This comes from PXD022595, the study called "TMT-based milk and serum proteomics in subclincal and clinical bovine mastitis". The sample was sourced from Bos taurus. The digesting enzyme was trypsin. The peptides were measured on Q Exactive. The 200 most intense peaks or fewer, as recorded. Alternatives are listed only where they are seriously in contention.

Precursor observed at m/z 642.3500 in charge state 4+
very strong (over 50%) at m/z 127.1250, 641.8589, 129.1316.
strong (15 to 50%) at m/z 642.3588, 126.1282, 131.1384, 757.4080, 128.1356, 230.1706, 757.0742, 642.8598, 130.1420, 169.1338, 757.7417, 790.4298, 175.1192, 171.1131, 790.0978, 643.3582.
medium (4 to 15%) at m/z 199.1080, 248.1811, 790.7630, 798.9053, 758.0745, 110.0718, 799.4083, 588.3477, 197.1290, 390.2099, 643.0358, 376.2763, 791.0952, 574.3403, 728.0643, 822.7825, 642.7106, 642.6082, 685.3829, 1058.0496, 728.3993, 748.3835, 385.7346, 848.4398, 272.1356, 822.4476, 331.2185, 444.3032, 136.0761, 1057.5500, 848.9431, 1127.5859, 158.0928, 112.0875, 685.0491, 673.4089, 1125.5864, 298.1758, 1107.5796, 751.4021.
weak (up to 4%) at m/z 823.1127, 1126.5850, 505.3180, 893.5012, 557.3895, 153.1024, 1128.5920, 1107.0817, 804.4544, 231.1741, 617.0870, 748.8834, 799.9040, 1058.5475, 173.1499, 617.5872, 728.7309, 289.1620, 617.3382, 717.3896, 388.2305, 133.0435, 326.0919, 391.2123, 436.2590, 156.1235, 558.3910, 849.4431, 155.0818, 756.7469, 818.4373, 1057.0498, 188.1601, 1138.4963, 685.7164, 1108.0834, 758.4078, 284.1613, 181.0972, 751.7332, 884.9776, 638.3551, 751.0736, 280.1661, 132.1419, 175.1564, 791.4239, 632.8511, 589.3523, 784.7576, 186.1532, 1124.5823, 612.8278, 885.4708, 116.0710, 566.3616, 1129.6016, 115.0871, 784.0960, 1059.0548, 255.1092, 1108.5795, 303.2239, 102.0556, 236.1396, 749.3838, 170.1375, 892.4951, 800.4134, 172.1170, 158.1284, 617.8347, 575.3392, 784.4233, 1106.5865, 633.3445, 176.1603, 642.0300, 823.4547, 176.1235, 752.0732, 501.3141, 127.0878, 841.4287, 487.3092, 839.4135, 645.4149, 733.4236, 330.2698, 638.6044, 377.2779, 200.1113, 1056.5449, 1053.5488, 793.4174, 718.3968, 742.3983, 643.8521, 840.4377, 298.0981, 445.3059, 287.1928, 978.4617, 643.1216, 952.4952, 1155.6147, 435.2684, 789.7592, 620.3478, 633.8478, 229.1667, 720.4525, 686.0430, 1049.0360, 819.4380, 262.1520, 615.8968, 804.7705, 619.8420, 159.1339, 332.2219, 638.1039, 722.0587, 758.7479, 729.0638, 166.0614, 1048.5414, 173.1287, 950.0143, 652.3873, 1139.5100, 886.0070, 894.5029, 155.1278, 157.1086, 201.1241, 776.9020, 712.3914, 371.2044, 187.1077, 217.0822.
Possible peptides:
* TPVSEK(tmt)VTK(tmt)C(cam)C(cam)TESLVNR (99%)
Modified residues: a TMT 6/10/11-plex tag on K6, a TMT 6/10/11-plex tag on K9, carbamidomethylation on C10 and carbamidomethylation on C11
Elemental formula: C102[13C]8H190N28[15N]2O35S2
Intensity explained: 63%
Bond coverage: 17 of 17
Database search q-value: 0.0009
Protein: Albumin (ALB, P02769)
Location: 490-507
Taxon: Bos taurus
Observed mass: 2565.371 Da
Peak identities:
m/z 102.0556: immonium E
m/z 112.0875: immonium R-NH3
m/z 126.1282: reporter
m/z 127.1250: reporter
m/z 128.1356: reporter
m/z 129.1316: reporter
m/z 130.1420: reporter
m/z 131.1384: reporter
m/z 132.1419: reporter M+1
m/z 133.0435: immonium C(cam)
m/z 157.1086: y(1)-H2O
m/z 158.0928: y(1)-NH3
m/z 169.1338: int. PV-CO
m/z 170.1375: int. PV-CO M+1
m/z 171.1131: a(2)
m/z 172.1170: a(2) M+1
m/z 173.1287: int. VT-CO
m/z 175.1192: y(1)
m/z 176.1235: y(1) M+1
m/z 181.0972: b(2)-H2O
m/z 187.1077: int. VS
m/z 197.1290: int. PV
m/z 199.1080: b(2)
m/z 200.1113: b(2) M+1
m/z 201.1241: int. VT
m/z 217.0822: int. SE
m/z 230.1706: cleaved tag
m/z 231.1741: cleaved tag M+1
m/z 272.1356: y(2)-NH3
m/z 280.1661: b(3)-H2O
m/z 284.1613: int. PVS
m/z 289.1620: y(2)
m/z 298.1758: b(3)
m/z 371.2044: y(3)-NH3
m/z 388.2305: y(3)
m/z 436.2590: b(6)²⁺
m/z 487.3092: int. EK(tmt)
m/z 501.3141: y(4)
m/z 574.3403: int. SEK(tmt)
m/z 575.3392: int. SEK(tmt) M+1
m/z 588.3477: y(5)
m/z 589.3523: y(5) M+1
m/z 617.0870: y(17)⁴⁺
m/z 617.3382: b(12)³⁺
m/z 673.4089: int. VSEK(tmt)
m/z 685.0491: y(13)³⁺
m/z 685.3829: y(13)³⁺ M+1
m/z 685.7164: y(13)³⁺ M+2
m/z 717.3896: y(6)
m/z 718.3968: y(6) M+1
m/z 728.0643: y(14)³⁺
m/z 728.3993: y(14)³⁺ M+1
m/z 728.7309: y(14)³⁺ M+2
m/z 729.0638: y(14)³⁺ M+3
m/z 748.3835: y(10)²⁺
m/z 748.8834: y(10)²⁺ M+1
m/z 749.3838: y(10)²⁺ M+2
m/z 757.0742: y(15)³⁺
m/z 757.4080: y(15)³⁺ M+1
m/z 757.7417: y(15)³⁺ M+2
m/z 758.0745: y(15)³⁺ M+3
m/z 790.0978: y(16)³⁺
m/z 790.4298: y(16)³⁺ M+1
m/z 790.7630: y(16)³⁺ M+2
m/z 791.0952: y(16)³⁺ M+3
m/z 798.9053: y(11)²⁺
m/z 799.4083: y(11)²⁺ M+1
m/z 799.9040: y(11)²⁺ M+2
m/z 818.4373: y(7)
m/z 819.4380: y(7) M+1
m/z 822.4476: y(17)³⁺
m/z 822.7825: y(17)³⁺ M+1
m/z 823.1127: y(17)³⁺ M+2
m/z 823.4547: y(17)³⁺ M+3
m/z 848.4398: y(12)²⁺
m/z 848.9431: y(12)²⁺ M+1
m/z 849.4431: y(12)²⁺ M+2
m/z 978.4617: y(8)
m/z 1138.4963: y(9)